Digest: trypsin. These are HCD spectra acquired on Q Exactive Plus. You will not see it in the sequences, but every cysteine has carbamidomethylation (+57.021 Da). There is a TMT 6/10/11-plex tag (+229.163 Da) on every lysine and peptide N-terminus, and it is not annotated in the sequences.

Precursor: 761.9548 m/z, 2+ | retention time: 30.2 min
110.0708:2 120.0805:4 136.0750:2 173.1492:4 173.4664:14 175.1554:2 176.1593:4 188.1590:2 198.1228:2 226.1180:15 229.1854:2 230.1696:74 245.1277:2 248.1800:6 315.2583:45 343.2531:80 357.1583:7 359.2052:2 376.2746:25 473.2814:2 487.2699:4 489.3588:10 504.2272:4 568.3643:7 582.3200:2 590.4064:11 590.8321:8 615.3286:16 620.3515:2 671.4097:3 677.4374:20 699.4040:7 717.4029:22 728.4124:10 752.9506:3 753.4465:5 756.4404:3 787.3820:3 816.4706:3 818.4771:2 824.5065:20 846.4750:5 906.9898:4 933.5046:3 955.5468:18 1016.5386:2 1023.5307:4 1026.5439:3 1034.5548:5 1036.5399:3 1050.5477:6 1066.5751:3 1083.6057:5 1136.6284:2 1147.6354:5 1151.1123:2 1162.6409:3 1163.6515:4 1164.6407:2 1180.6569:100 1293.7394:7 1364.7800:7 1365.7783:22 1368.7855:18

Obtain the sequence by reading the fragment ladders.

The precursor appears at m/z 761.9548 with charge 2+; its neutral mass is 1521.895 Da.

Starting from water plus a proton (19.018), the y series reads from the C-terminus:
y1 376.2746: +357.2568 = K(+229.16)
y2 489.3588: +113.0842 = L/I
y3 590.4064: +101.0476 = T
y4 677.4374: +87.0310 = S
y5 824.5065: +147.0691 = F
y6 955.5468: +131.0403 = M
y7 1083.6057: +128.0589 = Q
y8 1180.6569: +97.0512 = P
Last y ion to whole peptide (MH+): 342.25 = L/I with the terminal +229.16

b series, N-terminal residue first, counted from a proton (1.007):
b1 343.2531: +342.2458 = L/I with the terminal +229.16
b3 568.3643: +225.1112 = a gap that fits P + Q (order open)
b4 699.4040: +131.0397 = M
b5 846.4750: +147.0710 = F
b6 933.5046: +87.0296 = S
b7 1034.5548: +101.0502 = T
b8 1147.6354: +113.0806 = L/I
Subtracting water and the last b ion from MH+: 357.26 = K(+229.16)

LPQMFSTIK is the matched peptide, and its calculated mass is 1521.899 Da. The steps do not tell L from I, so the letters chosen there are not shown by the ladders.

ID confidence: 99%
Annotated peaks: imm. F (120.0805), internal PQ-CO (198.1228), internal PQ (226.1180), intact tag (230.1696), a1 (315.2583), b1 (343.2531), internal PQM (357.1583), y1 (376.2746), y2 (489.3588), internal PQMF (504.2272), b3 (568.3643), y8-NH3(2+) (582.3200), y3 (590.4064), y8(2+) (590.8321), a4 (671.4097), y4 (677.4374), b4 (699.4040), precursor-H2O(2+) (752.9506), precursor-NH3(2+) (753.4465), a5 (818.4771), y5 (824.5065), b5 (846.4750), b6 (933.5046), y6 (955.5468), b7-H2O (1016.5386), b7 (1034.5548), y7-NH3 (1066.5751), y7 (1083.6057), b8 (1147.6354), y8-H2O (1162.6409), y8-H2O M+1 (1163.6515), y8 (1180.6569)